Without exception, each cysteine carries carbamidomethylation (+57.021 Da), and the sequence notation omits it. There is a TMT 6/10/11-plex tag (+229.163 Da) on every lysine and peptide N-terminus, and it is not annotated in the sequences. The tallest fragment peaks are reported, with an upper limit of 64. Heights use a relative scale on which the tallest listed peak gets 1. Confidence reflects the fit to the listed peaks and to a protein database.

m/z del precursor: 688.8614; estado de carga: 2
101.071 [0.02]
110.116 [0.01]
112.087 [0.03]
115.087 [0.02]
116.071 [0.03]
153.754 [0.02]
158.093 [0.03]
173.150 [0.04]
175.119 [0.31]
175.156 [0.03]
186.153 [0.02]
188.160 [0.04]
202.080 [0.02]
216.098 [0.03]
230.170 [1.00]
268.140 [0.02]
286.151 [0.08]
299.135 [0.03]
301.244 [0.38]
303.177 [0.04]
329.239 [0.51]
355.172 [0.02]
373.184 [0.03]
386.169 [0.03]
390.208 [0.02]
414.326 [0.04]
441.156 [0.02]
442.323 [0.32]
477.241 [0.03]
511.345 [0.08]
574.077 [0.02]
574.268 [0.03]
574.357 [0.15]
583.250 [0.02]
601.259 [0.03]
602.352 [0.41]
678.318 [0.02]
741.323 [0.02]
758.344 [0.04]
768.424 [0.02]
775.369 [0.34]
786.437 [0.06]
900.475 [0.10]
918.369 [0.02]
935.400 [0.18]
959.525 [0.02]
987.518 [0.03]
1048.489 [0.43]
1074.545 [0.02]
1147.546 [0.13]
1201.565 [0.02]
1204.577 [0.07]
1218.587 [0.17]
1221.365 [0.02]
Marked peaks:
imm(Q) 101.07
imm(R-NH3) 112.09
y(1)-NH3 158.09
y(1) 175.12
internal SN 202.08
internal SQ 216.10
tag ion 230.17
y(2)-NH3 286.15
internal PSN 299.14
a(1) 301.24
y(2) 303.18
b(1) 329.24
y(3)-NH3 373.18
internal PSNS 386.17
y(3) 390.21
a(2) 414.33
b(2) 442.32
y(4) 477.24
a(3) 574.36
internal PSNSSQ 601.26
b(3) 602.35
y(6) 678.32
y(7)-NH3 758.34
b(5)-H2O 768.42
y(7) 775.37
b(5) 786.44
b(6) 900.48
y(8)-NH3 918.37
y(8) 935.40
b(7) 987.52
y(9) 1048.49
b(8) 1074.55
Call: VLCPSNSSQR (prob. 99%)
Elemental formula: C53[13C]4H98N17[15N]O19S; Calculated monoisotopic mass: 1375.7081 Da; Precursor mass error: +0.1 ppm; Share of listed intensity explained: 85%; Bonds covered: 9 of 9; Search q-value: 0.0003; From protein: Aurora kinase A (AURKA, O14965); Precursor neutral mass: 1375.708 Da

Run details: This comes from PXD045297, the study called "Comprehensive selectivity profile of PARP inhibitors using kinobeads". This sample is of Homo sapiens origin. Proteins were subjected to digestion with trypsin.